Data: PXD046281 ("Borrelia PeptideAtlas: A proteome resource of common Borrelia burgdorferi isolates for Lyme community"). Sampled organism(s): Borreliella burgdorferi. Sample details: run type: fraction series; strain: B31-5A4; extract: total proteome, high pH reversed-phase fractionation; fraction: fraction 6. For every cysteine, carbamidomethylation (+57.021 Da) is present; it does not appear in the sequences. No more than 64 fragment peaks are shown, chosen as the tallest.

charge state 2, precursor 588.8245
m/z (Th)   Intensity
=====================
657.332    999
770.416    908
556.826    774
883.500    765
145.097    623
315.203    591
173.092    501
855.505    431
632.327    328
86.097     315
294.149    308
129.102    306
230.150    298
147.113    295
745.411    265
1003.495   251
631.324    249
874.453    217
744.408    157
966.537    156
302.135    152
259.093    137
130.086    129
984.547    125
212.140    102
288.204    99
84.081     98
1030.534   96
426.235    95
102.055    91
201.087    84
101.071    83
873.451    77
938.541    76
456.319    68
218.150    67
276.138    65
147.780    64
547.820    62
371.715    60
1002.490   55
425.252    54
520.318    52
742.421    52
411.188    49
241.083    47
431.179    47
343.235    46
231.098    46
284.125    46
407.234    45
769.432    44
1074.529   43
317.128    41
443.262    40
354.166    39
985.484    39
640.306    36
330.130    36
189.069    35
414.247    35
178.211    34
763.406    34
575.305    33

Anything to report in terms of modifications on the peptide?
Yes. Reportable: oxidation on M10.

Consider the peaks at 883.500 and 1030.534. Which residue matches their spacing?
The two peaks differ by 147.034; this matches methionine (M) with oxidation, residue mass 147.035.

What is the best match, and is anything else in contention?
SGLRAGDIIM[+15.9949]K (prob. 99%)

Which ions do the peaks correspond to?
147.113: y1; 294.149: y2; 407.234: y3; 520.318: y4; 763.406: y7; 414.247: b4; 657.332: b7; 770.416: b8; 883.500: b9; 1030.534: b10; 129.102: y1-H2O; 130.086: y1-NH3; 276.138: y2-H2O; 343.235: y3-CH4SO; 456.319: y4-CH4SO; 640.306: b7-NH3; 966.537: b10-CH4SO; 230.150: a3; 742.421: a8; 855.505: a9; 556.826: p-CH4SO++; 84.081: imm K-NH3; 86.097: imm L/I